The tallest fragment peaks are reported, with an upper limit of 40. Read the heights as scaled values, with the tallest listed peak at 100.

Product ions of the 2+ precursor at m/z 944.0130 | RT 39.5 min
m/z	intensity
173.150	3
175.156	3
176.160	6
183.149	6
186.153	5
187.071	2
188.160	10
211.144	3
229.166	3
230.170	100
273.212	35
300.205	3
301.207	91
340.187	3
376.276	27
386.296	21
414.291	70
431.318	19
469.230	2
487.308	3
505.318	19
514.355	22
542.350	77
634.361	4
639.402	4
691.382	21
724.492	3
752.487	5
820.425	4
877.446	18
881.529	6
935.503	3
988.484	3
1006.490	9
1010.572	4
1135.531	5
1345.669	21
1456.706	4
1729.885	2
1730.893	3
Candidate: [TMT6plex]-ALQPLEEGEGEEK[TMT6plex] - almost certain, 99%
Formula: C76[13C]8H137N17[15N]2O29 | Bond coverage: 12 of 12 | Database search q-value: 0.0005 | From protein: Major vault protein (Mvp, Q9EQK5) | Location: 336-348 | Organism: Mus musculus | Neutral mass: 1886.011 Da | Stretches of unproven order: none
Ion assignments: 183.149 is int. PL-CO, 187.071 is int. EG, 211.144 is int. PL, 230.170 is cleaved tag, 273.212 is a1, 301.207 is b1, 340.187 is int. PLE, 376.276 is y1, 386.296 is a2, 414.291 is b2, 469.230 is int. PLEE, 487.308 is y2-H2O, 505.318 is y2, 514.355 is a3, 542.350 is b3, 634.361 is y3, 639.402 is b4, 691.382 is y4, 724.492 is a5, 752.487 is b5, 820.425 is y5, 877.446 is y6, 881.529 is b6, 935.503 is parent-NH3++, 988.484 is y7-H2O, 1006.490 is y7, 1010.572 is b7, 1135.531 is y8, 1345.669 is y10, 1456.706 is y11-NH3

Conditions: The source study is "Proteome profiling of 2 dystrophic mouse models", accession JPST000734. organism=Mus musculus. The sample: strain: C57BL/6 background; material: tibialis anterior muscle; health: mixed: healthy and Duchenne muscular dystrophy models; time: 80 weeks of age; multiplexed genotypes: wild type, mdx, mdx52 (3 mice each); fraction: IEF fraction 24. Protease for the digest: trypsin. The instrument in this experiment was Q Exactive; ions were fragmented by HCD.